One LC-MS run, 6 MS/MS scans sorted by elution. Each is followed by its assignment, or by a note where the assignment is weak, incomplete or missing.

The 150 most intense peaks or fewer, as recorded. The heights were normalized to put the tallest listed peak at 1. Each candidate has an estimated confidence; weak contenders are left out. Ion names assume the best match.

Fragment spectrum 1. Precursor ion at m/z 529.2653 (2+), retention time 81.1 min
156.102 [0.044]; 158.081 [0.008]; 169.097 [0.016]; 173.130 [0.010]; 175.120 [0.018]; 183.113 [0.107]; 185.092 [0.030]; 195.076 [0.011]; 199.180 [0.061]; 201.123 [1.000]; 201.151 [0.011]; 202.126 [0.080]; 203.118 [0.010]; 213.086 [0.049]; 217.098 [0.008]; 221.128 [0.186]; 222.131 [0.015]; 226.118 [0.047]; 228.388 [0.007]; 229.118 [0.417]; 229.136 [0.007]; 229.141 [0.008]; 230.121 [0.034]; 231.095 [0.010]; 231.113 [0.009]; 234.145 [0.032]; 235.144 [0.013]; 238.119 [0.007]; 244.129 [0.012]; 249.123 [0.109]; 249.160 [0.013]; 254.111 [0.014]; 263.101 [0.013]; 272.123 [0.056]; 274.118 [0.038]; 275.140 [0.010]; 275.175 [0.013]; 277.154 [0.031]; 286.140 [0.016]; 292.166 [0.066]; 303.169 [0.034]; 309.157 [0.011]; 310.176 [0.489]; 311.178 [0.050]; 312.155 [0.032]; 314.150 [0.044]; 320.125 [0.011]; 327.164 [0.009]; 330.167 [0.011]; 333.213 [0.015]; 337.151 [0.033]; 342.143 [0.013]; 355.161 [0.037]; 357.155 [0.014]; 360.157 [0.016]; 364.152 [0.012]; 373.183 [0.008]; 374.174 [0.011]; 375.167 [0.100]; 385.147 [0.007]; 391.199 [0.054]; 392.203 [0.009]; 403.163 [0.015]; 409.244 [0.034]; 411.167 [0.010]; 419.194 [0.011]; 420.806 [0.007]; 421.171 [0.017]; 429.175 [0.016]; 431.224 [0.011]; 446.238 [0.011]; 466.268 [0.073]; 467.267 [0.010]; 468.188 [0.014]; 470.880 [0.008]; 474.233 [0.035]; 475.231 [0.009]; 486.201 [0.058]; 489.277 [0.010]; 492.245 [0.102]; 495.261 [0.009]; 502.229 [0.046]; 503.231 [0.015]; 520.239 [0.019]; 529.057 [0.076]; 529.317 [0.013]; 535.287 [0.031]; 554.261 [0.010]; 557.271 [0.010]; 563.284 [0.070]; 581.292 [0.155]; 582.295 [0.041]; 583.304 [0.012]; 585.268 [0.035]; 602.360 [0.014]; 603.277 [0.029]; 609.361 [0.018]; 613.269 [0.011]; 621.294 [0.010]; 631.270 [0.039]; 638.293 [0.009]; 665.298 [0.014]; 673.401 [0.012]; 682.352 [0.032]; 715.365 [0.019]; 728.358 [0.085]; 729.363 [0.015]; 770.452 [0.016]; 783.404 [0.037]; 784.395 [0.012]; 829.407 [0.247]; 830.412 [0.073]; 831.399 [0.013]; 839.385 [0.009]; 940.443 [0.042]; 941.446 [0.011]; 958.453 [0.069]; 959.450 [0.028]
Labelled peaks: [(310.18, "y2+"), (409.24, "y3+"), (466.27, "y4+"), (581.29, "y5+"), (728.36, "y6+"), (829.41, "y7+"), (958.45, "y8+"), (229.12, "b2+"), (330.17, "b3+"), (292.17, "y2-H2O+"), (563.28, "y5-H2O+"), (940.44, "y8-H2O+"), (312.16, "b3-H2O+"), (631.27, "b6-H2O+"), (201.12, "a2+"), (221.13, "internal-TF-CO"), (231.11, "internal-TF-H2O"), (249.12, "internal-TF"), (254.11, "internal-S(+27.99)GV-H2O"), (263.10, "internal-FS(+27.99)"), (272.12, "internal-S(+27.99)GV"), (320.13, "internal-FS(+27.99)G"), (364.15, "internal-TFS(+27.99)"), (419.19, "internal-FS(+27.99)GV"), (421.17, "internal-TFS(+27.99)G"), (202.13, "a2+ isotope"), (222.13, "internal-TF-CO isotope"), (230.12, "b2+ isotope"), (311.18, "y2+ isotope"), (467.27, "y4+ isotope"), (582.30, "y5+ isotope"), (729.36, "y6+ isotope"), (830.41, "y7+ isotope"), (941.45, "y8-H2O+ isotope"), (959.45, "y8+ isotope")]
Leading candidate: VETFS(+27.99)GVYK (confidence 90%)

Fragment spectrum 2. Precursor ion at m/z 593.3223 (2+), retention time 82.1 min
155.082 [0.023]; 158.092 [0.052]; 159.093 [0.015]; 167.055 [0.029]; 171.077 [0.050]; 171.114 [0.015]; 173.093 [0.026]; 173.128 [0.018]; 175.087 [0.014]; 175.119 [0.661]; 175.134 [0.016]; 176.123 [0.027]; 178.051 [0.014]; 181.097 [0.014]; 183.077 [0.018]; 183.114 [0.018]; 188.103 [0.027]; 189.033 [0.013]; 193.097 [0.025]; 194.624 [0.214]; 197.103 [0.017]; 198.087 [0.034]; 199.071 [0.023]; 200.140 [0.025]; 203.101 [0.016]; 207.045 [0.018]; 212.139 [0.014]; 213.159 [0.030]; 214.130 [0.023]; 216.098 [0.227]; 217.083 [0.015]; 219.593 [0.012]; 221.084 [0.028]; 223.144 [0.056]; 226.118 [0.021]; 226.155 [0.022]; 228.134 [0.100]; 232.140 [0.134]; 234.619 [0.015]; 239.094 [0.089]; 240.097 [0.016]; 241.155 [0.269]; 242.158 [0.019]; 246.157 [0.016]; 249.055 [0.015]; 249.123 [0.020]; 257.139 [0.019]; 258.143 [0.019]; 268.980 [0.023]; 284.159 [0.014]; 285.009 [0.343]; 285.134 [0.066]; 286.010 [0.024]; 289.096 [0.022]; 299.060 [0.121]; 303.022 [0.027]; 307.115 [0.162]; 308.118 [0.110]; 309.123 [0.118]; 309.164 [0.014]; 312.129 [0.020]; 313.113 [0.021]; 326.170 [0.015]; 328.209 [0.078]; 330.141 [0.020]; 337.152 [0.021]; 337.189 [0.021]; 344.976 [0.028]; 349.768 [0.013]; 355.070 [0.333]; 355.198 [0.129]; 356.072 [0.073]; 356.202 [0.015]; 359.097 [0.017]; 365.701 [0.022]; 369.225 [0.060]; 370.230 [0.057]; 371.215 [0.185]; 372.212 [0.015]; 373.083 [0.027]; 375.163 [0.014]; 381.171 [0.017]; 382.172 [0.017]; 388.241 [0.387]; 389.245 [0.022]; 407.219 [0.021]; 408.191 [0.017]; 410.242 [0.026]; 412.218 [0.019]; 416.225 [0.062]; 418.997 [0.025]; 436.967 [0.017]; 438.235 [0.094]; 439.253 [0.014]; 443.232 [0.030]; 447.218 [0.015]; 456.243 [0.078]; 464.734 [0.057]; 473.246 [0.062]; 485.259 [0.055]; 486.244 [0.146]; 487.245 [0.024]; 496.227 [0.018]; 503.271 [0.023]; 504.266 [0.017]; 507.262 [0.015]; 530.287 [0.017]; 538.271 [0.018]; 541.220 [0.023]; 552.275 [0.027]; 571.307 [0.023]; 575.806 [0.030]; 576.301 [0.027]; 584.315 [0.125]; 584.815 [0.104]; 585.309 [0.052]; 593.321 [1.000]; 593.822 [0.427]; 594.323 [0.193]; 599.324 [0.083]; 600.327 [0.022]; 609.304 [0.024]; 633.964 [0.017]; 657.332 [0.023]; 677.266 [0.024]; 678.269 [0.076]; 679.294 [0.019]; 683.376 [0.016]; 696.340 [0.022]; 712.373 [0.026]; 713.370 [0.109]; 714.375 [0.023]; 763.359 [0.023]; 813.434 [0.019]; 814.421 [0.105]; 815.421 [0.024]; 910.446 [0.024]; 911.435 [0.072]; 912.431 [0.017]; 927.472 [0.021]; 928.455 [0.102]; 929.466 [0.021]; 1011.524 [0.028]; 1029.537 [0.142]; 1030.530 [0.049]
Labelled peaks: [(175.12, "y1+"), (388.24, "y3+"), (503.27, "y4+"), (365.70, "y6++"), (416.23, "y7++"), (473.25, "y8++"), (241.16, "b2+"), (355.20, "b3+"), (456.24, "b4+"), (683.38, "b6+"), (1011.52, "b9+"), (158.09, "y1-NH3+"), (370.23, "y3-H2O+"), (371.22, "y3-NH3+"), (485.26, "y4-H2O+"), (486.24, "y4-NH3+"), (599.32, "y5-NH3+"), (713.37, "y6-NH3+"), (813.43, "y7-H2O+"), (814.42, "y7-NH3+"), (407.22, "y7-H2O++"), (927.47, "y8-H2O+"), (928.46, "y8-NH3+"), (464.73, "y8-NH3++"), (223.14, "b2-H2O+"), (337.19, "b3-H2O+"), (438.24, "b4-H2O+"), (552.28, "b5-H2O+"), (213.16, "a2+"), (584.32, "prec-H2O++"), (593.32, "prec++"), (188.10, "internal-NT-CO"), (198.09, "internal-NT-H2O"), (200.14, "internal-LN-CO"), (214.13, "internal-GR"), (216.10, "internal-NT"), (228.13, "internal-LN"), (312.13, "internal-NTN-H2O"), (330.14, "internal-NTN"), (176.12, "y1+ isotope"), (242.16, "b2+ isotope"), (356.20, "b3+ isotope"), (389.25, "y3+ isotope"), (487.25, "y4-NH3+ isotope"), (584.82, "prec-H2O++ isotope"), (593.82, "prec++ isotope"), (594.32, "prec++ 2nd isotope"), (600.33, "y5-NH3+ isotope"), (714.38, "y6-NH3+ isotope"), (815.42, "y7-NH3+ isotope"), (929.47, "y8-NH3+ isotope")]
Leading candidate: (+27.99)-VLNTNIDGRR (confidence 90%)

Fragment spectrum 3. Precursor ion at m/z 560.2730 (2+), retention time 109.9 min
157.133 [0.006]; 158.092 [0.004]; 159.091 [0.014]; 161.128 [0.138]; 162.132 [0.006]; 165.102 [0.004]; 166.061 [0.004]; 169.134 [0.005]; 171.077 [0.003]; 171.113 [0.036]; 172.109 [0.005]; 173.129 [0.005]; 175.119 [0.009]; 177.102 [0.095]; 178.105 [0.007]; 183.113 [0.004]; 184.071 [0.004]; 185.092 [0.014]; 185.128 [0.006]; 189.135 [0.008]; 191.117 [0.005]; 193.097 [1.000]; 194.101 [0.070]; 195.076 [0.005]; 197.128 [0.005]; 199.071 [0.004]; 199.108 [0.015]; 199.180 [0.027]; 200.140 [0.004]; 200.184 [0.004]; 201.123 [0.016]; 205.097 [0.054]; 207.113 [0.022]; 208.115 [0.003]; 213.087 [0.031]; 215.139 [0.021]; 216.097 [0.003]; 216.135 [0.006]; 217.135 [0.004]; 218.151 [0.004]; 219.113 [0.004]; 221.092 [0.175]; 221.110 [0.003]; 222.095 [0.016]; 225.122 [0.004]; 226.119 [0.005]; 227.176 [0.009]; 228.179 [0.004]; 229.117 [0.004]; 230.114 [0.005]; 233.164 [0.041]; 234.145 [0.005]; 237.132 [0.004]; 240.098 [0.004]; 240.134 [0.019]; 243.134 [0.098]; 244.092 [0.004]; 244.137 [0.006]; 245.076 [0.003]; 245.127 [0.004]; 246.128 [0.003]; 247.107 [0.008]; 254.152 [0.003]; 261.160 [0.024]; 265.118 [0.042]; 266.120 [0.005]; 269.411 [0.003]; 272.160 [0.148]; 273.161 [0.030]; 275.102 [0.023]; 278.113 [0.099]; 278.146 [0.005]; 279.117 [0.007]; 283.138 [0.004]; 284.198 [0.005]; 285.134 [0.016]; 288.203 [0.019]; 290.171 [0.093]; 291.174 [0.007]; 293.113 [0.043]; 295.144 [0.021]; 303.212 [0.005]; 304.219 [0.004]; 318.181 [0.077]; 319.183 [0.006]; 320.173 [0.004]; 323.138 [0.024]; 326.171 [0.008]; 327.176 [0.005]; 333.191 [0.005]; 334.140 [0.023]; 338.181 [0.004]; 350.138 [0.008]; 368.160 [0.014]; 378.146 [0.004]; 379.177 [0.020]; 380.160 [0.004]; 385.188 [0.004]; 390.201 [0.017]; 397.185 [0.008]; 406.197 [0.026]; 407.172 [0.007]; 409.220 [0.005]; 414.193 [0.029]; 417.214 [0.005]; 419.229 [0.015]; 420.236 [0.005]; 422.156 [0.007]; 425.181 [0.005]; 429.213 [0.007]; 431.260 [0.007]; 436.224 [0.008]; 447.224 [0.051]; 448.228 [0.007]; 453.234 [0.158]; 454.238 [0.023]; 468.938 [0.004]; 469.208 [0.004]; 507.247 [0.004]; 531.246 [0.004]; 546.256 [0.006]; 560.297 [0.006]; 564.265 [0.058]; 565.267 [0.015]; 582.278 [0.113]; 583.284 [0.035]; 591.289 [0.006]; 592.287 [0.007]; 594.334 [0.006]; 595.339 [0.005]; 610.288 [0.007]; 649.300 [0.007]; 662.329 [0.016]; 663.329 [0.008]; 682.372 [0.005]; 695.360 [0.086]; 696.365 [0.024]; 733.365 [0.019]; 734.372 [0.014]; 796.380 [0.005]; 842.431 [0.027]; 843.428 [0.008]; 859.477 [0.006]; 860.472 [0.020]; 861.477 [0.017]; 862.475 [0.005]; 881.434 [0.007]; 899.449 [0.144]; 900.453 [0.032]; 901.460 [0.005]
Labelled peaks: [(290.17, "y2+"), (453.23, "y3+"), (582.28, "y4+"), (695.36, "y5+"), (842.43, "y6+"), (899.45, "y7+"), (221.09, "b2+"), (278.11, "b3+"), (425.18, "b4+"), (272.16, "y2-H2O+"), (564.27, "y4-H2O+"), (881.43, "y7-H2O+"), (407.17, "b4-H2O+"), (649.30, "b6-H2O+"), (193.10, "a2+"), (397.19, "a4+"), (177.10, "internal-GF-CO"), (205.10, "internal-GF"), (215.14, "internal-IE-CO"), (225.12, "internal-IE-H2O"), (233.16, "internal-FI-CO"), (243.13, "internal-IE"), (261.16, "internal-FI"), (265.12, "internal-EY-CO"), (275.10, "internal-EY-H2O"), (293.11, "internal-EY"), (318.18, "internal-GFI"), (368.16, "internal-YGF"), (390.20, "internal-FIE"), (406.20, "internal-IEY"), (447.22, "internal-GFIE"), (178.11, "internal-GF-CO isotope"), (194.10, "a2+ isotope"), (222.10, "b2+ isotope"), (244.14, "internal-IE isotope"), (266.12, "internal-EY-CO isotope"), (273.16, "y2-H2O+ isotope"), (279.12, "b3+ isotope"), (291.17, "y2+ isotope"), (319.18, "internal-GFI isotope"), (448.23, "internal-GFIE isotope"), (454.24, "y3+ isotope"), (565.27, "y4-H2O+ isotope"), (583.28, "y4+ isotope"), (696.37, "y5+ isotope"), (843.43, "y6+ isotope"), (900.45, "y7+ isotope"), (901.46, "y7+ 2nd isotope")]
Leading candidate: GYGFIEYE(+14.02)K (confidence 65%); or GYGFIEYEK(+14.02) (confidence 20%)

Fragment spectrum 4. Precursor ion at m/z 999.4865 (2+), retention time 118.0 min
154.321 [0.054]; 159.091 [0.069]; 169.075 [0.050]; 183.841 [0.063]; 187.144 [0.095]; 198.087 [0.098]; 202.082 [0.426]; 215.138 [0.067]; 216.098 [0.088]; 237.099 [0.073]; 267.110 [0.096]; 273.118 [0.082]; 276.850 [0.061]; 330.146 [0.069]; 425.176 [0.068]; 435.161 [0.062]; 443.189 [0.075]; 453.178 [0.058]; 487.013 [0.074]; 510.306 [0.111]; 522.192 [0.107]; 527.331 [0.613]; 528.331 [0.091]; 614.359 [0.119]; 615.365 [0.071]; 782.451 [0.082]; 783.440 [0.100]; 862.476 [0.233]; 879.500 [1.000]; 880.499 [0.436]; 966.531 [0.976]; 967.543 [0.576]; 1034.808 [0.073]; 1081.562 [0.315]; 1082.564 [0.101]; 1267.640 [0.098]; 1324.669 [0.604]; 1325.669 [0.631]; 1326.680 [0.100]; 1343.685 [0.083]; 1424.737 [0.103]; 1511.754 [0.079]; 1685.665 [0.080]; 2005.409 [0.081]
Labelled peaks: [(527.33, "y4+"), (614.36, "y5+"), (782.45, "y7+"), (879.50, "y8+"), (966.53, "y9+"), (1081.56, "y10+"), (1267.64, "y11+"), (1324.67, "y12+"), (202.08, "b2+"), (273.12, "b3+"), (330.15, "b4+"), (510.31, "y4-NH3+"), (862.48, "y8-NH3+"), (198.09, "internal-SAG-H2O"), (216.10, "internal-SAG"), (159.09, "imm W"), (528.33, "y4+ isotope"), (615.37, "y5+ isotope"), (880.50, "y8+ isotope"), (967.54, "y9+ isotope"), (1082.56, "y10+ isotope"), (1325.67, "y12+ isotope"), (1326.68, "y12+ 2nd isotope")]
Leading candidate: NSAGGTSVGWDSPPASPLQR(+14.02) (confidence 85%); or something else (confidence 15%)

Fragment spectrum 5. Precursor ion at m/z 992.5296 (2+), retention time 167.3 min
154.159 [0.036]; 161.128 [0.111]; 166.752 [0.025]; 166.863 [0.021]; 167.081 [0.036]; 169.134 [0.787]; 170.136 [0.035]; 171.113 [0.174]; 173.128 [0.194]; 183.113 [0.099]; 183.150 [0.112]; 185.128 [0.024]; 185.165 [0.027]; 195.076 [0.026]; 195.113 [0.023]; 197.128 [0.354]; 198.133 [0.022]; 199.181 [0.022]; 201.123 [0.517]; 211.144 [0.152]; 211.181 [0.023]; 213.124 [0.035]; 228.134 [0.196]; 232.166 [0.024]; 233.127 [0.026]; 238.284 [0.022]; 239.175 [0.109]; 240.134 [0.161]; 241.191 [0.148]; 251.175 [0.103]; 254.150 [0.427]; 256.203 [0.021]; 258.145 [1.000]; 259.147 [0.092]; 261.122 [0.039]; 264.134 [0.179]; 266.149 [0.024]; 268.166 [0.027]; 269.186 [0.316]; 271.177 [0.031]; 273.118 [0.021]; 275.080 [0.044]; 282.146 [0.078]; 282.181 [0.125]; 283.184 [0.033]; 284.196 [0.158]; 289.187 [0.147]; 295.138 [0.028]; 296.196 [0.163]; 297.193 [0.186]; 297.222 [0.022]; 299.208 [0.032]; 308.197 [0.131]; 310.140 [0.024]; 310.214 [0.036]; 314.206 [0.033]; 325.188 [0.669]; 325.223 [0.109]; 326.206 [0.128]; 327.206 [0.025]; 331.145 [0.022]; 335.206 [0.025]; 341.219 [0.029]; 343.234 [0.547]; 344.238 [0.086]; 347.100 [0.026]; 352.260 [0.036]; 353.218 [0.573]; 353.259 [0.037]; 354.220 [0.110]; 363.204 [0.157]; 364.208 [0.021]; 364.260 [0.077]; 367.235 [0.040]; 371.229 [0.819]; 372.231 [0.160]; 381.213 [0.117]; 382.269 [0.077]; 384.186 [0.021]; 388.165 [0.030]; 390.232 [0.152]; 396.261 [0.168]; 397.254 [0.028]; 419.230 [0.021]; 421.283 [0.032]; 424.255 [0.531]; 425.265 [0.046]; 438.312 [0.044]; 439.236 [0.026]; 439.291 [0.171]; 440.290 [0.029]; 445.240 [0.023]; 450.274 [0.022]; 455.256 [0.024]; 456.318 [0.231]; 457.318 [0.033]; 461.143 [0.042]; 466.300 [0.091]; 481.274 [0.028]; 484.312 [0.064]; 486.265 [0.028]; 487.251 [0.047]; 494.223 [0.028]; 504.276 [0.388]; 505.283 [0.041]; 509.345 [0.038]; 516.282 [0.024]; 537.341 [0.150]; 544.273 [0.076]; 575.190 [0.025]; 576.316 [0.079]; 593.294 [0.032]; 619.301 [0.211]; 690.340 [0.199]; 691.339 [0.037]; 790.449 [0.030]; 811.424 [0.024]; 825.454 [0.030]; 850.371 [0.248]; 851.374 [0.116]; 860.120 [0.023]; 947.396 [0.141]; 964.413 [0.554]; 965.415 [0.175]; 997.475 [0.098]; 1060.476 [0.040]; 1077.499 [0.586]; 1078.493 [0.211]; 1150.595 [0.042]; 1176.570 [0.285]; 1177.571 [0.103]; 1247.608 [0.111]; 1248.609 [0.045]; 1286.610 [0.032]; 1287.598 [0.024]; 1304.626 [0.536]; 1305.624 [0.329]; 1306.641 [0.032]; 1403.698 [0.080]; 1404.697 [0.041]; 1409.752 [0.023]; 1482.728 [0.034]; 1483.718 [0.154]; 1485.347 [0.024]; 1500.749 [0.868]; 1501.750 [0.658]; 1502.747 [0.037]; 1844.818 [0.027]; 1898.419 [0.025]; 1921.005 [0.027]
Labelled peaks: -
Leading candidate: no confident match

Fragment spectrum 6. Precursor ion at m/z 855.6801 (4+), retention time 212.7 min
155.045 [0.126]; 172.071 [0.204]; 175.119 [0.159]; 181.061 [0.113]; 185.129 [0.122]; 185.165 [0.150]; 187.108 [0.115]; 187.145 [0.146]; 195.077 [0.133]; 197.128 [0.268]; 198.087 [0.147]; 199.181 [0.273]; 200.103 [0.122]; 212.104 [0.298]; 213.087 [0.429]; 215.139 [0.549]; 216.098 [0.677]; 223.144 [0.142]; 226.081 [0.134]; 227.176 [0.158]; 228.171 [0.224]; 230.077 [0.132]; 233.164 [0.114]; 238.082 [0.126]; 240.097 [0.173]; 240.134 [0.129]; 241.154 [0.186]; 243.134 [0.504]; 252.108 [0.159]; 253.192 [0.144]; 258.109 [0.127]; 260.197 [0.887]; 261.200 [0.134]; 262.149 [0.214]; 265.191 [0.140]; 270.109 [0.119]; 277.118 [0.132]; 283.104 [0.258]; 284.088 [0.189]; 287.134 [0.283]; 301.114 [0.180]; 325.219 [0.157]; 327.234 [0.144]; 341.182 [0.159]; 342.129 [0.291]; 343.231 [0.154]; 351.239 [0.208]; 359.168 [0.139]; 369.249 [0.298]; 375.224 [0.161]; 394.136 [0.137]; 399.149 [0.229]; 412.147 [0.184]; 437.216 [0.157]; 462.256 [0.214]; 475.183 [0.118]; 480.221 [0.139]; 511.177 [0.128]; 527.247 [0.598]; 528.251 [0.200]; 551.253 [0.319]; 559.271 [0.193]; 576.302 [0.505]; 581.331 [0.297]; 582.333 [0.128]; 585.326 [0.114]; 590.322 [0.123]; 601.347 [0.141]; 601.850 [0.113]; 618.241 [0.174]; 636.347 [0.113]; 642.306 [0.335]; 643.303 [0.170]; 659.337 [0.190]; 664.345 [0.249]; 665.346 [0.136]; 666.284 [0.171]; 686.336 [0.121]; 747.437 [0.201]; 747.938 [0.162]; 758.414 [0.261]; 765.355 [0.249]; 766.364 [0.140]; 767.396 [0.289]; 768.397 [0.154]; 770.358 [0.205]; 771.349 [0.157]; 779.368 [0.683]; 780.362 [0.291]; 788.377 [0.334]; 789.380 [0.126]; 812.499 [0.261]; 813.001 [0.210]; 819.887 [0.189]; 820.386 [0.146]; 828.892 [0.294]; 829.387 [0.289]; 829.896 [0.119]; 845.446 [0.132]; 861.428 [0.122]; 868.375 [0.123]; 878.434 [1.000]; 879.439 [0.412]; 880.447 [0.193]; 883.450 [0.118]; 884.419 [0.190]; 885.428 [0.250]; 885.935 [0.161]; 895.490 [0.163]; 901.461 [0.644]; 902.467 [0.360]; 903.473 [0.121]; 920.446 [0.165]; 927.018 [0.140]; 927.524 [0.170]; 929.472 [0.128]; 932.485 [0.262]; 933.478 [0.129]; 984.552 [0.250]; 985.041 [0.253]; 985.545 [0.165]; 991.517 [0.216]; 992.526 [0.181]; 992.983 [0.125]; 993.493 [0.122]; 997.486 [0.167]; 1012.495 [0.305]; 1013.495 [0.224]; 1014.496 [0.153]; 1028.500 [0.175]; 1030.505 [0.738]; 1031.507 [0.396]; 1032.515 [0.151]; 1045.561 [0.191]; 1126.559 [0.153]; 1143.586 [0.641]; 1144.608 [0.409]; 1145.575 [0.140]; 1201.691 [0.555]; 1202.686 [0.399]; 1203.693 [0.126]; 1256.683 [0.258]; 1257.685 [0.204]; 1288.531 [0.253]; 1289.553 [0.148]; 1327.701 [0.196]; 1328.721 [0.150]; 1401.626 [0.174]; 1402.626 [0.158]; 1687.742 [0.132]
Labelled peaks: [(666.28, "y6+"), (767.40, "y21+++"), (437.22, "b4+"), (551.25, "b5+"), (664.35, "b6+"), (779.37, "b7+"), (878.43, "b8+"), (991.52, "b9+"), (997.49, "b18++"), (216.10, "y2-H2O+"), (636.35, "a6+"), (665.35, "b6+ isotope"), (879.44, "b8+ isotope"), (880.45, "b8+ 2nd isotope"), (992.53, "b9+ isotope")]
Leading candidate: LGEHNIDVLEGNEQFINAAKIITHPNFNGNT (confidence 90%)

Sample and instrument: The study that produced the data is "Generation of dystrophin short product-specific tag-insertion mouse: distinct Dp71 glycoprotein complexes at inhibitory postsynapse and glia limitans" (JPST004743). Sample source (organism): Mus musculus. Anti-HA immunoprecipitation of Dp71 complexes from adult mouse brain tissue; LC-MS/MS on a Q Exactive. The proteins had been digested by trypsin. Data were collected with HCD fragmentation on Q Exactive.